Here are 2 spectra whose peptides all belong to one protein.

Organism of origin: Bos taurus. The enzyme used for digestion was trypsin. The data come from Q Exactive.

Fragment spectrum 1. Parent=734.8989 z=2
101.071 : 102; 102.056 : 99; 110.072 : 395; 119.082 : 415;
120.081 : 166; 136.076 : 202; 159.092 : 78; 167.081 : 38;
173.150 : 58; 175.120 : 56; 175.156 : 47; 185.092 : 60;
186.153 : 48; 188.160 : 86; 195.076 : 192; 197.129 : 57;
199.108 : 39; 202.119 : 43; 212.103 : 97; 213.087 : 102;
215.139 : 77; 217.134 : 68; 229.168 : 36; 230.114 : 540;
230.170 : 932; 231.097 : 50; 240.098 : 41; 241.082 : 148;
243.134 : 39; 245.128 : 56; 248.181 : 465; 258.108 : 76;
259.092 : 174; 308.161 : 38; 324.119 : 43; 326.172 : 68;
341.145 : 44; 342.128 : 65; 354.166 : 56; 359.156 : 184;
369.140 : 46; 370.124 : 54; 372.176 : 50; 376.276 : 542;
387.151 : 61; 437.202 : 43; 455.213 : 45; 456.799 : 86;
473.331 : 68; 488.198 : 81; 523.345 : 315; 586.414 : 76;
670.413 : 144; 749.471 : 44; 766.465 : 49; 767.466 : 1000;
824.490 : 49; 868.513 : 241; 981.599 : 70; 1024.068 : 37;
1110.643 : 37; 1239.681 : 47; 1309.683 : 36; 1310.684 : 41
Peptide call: TQEELTPFFK[TMT6plex] (confidence 99%)
Fragment ions: 101.071 immonium Q | 102.056 immonium E | 120.081 immonium F | 197.129 int LT-H2O | 199.108 int TP | 202.119 a2 | 212.103 b2-H2O | 213.087 b2-NH3 | 215.139 int LT | 217.134 int PF-CO | 230.114 b2 | 230.170 whole tag | 231.097 int EE-CO | 240.098 int QE-H2O | 241.082 int EE-H2O | 243.134 int EL | 245.128 int PF | 258.108 int QE | 259.092 int EE | 341.145 b3-H2O | 342.128 b3-NH3 | 354.166 int EEL-H2O | 359.156 b3 | 369.140 int QEE-H2O | 372.176 int EEL | 376.276 y1 | 387.151 int QEE | 488.198 b4 | 523.345 y2 | 670.413 y3 | 767.466 y4 | 868.513 y5 | 981.599 y6 | 1110.643 y7 | 1239.681 y8

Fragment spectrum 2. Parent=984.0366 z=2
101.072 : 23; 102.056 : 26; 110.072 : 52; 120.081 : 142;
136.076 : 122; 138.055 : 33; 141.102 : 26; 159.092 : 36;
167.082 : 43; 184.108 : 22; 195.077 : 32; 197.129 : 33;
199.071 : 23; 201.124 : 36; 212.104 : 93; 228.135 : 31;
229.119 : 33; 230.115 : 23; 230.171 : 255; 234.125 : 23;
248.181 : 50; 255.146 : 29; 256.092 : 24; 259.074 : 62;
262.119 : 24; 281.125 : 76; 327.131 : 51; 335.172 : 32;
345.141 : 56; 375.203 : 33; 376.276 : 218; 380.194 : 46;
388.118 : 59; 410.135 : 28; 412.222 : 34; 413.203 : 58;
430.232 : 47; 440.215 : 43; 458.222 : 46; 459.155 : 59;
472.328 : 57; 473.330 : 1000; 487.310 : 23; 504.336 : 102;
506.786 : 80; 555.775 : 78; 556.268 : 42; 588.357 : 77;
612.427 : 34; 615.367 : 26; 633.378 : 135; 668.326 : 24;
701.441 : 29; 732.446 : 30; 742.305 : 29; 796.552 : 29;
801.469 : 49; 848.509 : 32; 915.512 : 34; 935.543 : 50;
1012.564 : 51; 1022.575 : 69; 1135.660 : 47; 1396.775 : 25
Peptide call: AGTDLLNFLSSFIDPK[TMT6plex] (confidence 99%)
Fragment ions: 101.072 a2 | 120.081 immonium F | 201.124 int LS | 212.104 b3-H2O | 228.135 int LN | 229.119 int DL | 230.115 b3 | 230.171 whole tag | 234.125 int NF-CO | 262.119 int NF | 327.131 b4-H2O | 345.141 b4 | 375.203 int LNF | 376.276 y1 | 430.232 a5 | 440.215 b5-H2O | 458.222 b5 | 473.330 y2 | 588.357 y3 | 668.326 b7-NH3 | 701.441 y4 | 848.509 y5 | 935.543 y6 | 1022.575 y7 | 1135.660 y8 | 1396.775 y10

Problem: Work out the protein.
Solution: Apolipoprotein A-II (APOA2, P81644).

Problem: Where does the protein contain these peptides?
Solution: TQEELTPFFK (68-77), AGTDLLNFLSSFIDPK (79-94).

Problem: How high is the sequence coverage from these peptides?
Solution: 26 out of 100 residues (26%).